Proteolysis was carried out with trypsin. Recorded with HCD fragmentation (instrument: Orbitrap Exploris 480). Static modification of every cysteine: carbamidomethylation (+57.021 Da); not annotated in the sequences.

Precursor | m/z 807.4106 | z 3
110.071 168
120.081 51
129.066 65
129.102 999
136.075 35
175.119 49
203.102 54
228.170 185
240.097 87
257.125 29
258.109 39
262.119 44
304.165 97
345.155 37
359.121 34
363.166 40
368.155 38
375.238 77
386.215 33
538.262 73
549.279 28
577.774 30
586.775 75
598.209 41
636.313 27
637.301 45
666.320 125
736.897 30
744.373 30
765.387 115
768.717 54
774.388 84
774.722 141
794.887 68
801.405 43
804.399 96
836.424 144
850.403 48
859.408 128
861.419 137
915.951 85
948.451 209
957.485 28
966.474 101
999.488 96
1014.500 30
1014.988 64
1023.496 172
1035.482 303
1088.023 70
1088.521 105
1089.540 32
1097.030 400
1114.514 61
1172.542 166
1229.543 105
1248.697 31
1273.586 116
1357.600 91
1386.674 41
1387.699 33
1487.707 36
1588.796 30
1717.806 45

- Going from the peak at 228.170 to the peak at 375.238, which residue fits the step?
  gap=147.068; residue=phenylalanine (F); residue mass=147.068

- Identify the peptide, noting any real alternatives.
  VKFNTIETTLTHSSGPASYGGPR (confident, 99%)

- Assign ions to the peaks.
  110.071: Imm-H, 120.081: Imm-F, 136.075: Imm-Y, 175.119: y(1), 203.102: int TT, 228.170: b(2), 262.119: int FN, 345.155: int FNT-H2O, 363.166: int FNT, 375.238: b(3), 386.215: y(4), 549.279: y(5), 577.774: y(12)-H2O(2+), 586.775: y(12)(2+), 636.313: y(6), 637.301: y(13)(2+), 774.388: y(22)(3+), 774.722: y(22)(3+)+i, 794.887: y(16)(2+), 801.405: precursor-H2O(3+), 804.399: y(8), 850.403: y(17)-H2O(2+), 859.408: y(17)(2+), 861.419: y(9), 915.951: y(18)(2+), 948.451: y(10), 966.474: y(19)(2+), 1014.988: y(20)-NH3(2+), 1023.496: y(20)(2+), 1035.482: y(11), 1088.023: y(21)-H2O(2+), 1088.521: y(21)-NH3(2+), 1097.030: y(21)(2+), 1172.542: y(12), 1273.586: y(13), 1386.674: y(14), 1717.806: y(17)